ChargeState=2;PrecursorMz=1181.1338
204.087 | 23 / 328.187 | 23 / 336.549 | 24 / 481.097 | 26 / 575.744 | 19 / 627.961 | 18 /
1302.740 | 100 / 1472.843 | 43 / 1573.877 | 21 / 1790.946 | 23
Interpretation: LVDMLSETGLPVIEVTSFVSPK, probability 60% or none of these, probability 40%
Observed mass: 2360.253 Da
Marked peaks:
204.087 | 23 [n/a] / 328.187 | 23 [b3+] / 336.549 | 24 [n/a] / 481.097 | 26 [n/a] / 575.744 | 19 [n/a] / 627.961 | 18 [n/a] /
1302.740 | 100 [y12+] / 1472.843 | 43 [y14+] / 1573.877 | 21 [y15+] / 1790.946 | 23 [n/a]

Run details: The analysed material came from Sus scrofa. Sample details: material: vocal fold; treatment: decellularized. Digestion of the proteins employed trypsin. Instrument = Orbitrap Fusion.